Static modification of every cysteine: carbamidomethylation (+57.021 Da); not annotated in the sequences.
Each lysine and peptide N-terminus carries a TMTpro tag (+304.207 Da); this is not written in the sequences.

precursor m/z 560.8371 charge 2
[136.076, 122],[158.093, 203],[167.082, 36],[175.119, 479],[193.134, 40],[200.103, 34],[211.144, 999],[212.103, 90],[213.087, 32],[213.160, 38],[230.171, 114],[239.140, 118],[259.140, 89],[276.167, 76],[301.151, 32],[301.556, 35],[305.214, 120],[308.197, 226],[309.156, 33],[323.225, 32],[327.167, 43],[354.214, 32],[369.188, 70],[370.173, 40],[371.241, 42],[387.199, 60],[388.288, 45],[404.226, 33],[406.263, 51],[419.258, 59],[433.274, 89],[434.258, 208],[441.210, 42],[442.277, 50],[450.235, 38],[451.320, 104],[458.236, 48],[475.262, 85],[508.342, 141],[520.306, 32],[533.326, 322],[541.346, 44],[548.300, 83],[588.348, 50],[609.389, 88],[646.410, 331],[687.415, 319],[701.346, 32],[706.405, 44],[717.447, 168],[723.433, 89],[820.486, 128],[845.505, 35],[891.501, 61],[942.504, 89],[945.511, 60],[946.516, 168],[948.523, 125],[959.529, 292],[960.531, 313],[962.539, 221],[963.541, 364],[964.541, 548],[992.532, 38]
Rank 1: EVLAQTR
Match confidence: 0.99
Runners-up: none close
PTMs: only the fixed ones
Monoisotopic mass: 1119.6573 Da
Matched intensity: 33%
Bonds covered: 6 of 6
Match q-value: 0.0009
Protein's organism: Rattus norvegicus
Peak annotations: y1-NH3 at 158.093 | y1 at 175.119 | y2-NH3 at 259.140 | y2 at 276.167 | internal-AQT at 301.151 | intact tag at 305.214 | y3-NH3 at 387.199 | y3 at 404.226 | a1 at 406.263 | b1 at 434.258 | y4-NH3 at 458.236 | y4 at 475.262 | b2 at 533.326 | y5 at 588.348 | b3 at 646.410 | y6 at 687.415 | b4 at 717.447 | b5 at 845.505

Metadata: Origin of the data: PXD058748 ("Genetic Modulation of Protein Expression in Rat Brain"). The sample was taken from Rattus norvegicus. Experimental condition: material: whole brain. Proteins were subjected to digestion with trypsin. For these measurements the instrument was Orbitrap Fusion and fragmentation was done by HCD.